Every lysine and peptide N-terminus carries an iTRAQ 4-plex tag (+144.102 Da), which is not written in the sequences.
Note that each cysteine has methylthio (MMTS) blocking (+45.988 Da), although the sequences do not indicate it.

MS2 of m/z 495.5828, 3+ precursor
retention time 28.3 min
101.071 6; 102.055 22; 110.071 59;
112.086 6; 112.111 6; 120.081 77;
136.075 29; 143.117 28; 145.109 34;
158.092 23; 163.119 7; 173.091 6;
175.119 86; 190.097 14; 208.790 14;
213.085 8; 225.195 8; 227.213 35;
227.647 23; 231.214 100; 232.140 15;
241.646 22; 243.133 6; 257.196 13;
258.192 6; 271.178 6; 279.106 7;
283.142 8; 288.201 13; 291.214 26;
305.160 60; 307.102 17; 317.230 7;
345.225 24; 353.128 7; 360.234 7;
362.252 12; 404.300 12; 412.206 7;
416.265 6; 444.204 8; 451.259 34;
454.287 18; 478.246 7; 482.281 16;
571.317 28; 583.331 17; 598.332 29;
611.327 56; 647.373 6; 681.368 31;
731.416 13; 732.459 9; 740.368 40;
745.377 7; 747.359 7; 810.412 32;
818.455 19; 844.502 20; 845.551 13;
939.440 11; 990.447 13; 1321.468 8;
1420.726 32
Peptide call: SIHEEM[+15.9949]FYLR - almost certain
PTMs: oxidation on M6 | Formula: C64[13C]3H101N16[15N]O19S | Backbone bonds with an ion: 9 of 9
Interpreted peaks: [(102.055, "immonium E"), (110.071, "immonium H"), (112.086, "immonium R-NH3"), (120.081, "immonium F"), (136.075, "immonium Y"), (145.109, "tag ion"), (158.092, "y1-NH3"), (175.119, "y1"), (232.140, "b1"), (241.646, "b3++"), (271.178, "y2-NH3"), (288.201, "y2"), (317.230, "a2"), (345.225, "b2"), (444.204, "b6++"), (451.259, "y3"), (454.287, "a3"), (482.281, "b3"), (583.331, "a4"), (598.332, "y4"), (611.327, "b4"), (681.368, "y5-CH4SO"), (740.368, "b5"), (745.377, "y5"), (810.412, "y6-CH4SO")]

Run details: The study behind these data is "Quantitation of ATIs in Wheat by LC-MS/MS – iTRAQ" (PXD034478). Species listed for the study: Triticum aestivum and Triticum turgidum subsp. durum. Experimental condition: material: wholemeal flour (grain); extract: total extractable protein (50% 1-propanol, Tris-HCl, DTT), tryptic peptides; itraq mix: control cultivar (114, 116) and ATI-silenced line (115, 117). The digesting enzyme was trypsin. Data acquired on Q Exactive HF.